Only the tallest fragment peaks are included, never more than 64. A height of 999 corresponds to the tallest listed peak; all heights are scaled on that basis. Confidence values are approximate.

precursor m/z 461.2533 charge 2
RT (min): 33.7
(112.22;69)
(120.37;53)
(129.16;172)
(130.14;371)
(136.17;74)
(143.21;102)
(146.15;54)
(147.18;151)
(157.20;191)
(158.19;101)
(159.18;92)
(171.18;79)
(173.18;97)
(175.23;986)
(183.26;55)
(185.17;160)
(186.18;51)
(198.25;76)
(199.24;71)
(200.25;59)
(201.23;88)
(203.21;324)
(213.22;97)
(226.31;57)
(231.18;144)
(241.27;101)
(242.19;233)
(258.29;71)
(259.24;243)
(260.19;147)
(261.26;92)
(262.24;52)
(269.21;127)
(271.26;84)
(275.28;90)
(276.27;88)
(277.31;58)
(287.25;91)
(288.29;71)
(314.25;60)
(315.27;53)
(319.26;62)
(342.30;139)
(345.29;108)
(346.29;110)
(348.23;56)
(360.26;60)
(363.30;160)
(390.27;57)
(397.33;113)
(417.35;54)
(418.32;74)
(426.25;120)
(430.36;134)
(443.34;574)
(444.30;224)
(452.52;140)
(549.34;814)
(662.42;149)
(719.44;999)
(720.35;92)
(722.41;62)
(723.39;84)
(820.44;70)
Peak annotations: 157.20 [y1-H2O], 175.23 [y1], 185.17 [b2-H2O], 203.21 [b2], 242.19 [b3-H2O], 258.29 [y2-H2O], 259.24 [y2-NH3], 260.19 [b3], 275.28 [y5²⁺], 276.27 [y2], 345.29 [y3-H2O or a4], 360.26 [y7²⁺], 363.30 [y3], 452.52 [parent-H2O²⁺], 549.34 [y5], 662.42 [y6], 719.44 [y7], 720.35 [y7 M+1], 820.44 [y8]
Top candidate: TTGISVSTR (99%)
Mods: none
Formula: C37H68N12O15
Precursor mass error: -0.7 ppm
Backbone bonds with an ion: 7 of 8

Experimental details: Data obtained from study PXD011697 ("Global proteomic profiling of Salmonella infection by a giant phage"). Organism of origin: Salmonella phage SPN3US. Experimental condition: material: cells; medium: M9CA medium with glucose. Proteins were subjected to digestion with trypsin. Spectrometer: Orbitrap Fusion Lumos. Expect fragment mass errors of up to 0.5 m/z.